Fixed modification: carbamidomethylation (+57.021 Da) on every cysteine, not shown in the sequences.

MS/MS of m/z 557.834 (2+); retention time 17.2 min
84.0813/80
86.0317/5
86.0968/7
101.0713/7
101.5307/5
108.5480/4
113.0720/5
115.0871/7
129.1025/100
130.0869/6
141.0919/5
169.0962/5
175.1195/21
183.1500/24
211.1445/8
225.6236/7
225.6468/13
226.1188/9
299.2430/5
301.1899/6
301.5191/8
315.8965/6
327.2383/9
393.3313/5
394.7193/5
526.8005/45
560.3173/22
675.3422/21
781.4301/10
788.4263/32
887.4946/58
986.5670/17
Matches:
1. KVVLDQKER | very strong
Formula: C48H87N15O15
Monoisotopic mass: 1113.6506 Da
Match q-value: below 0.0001
Protein's organism: Streptomyces peucetius
Neutral mass: 1113.653 Da
Peak labels:
- y1, 175.1195
- y4, 560.3173
- y5, 675.3422
- y6, 788.4263
- y6^2+, 394.7193
- y7, 887.4946
- y8, 986.5670
- b3, 327.2383
- b2-17, 211.1445
- a3, 299.2430
- imm(K-17), 84.0813
- imm(L/I), 86.0968
- imm(Q), 101.0713

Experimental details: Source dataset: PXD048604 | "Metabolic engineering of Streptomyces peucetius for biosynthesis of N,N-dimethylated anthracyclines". The analysed material came from Streptomyces peucetius subsp. caesius. The protease here was trypsin. Acquisition: HCD on Q Exactive HF.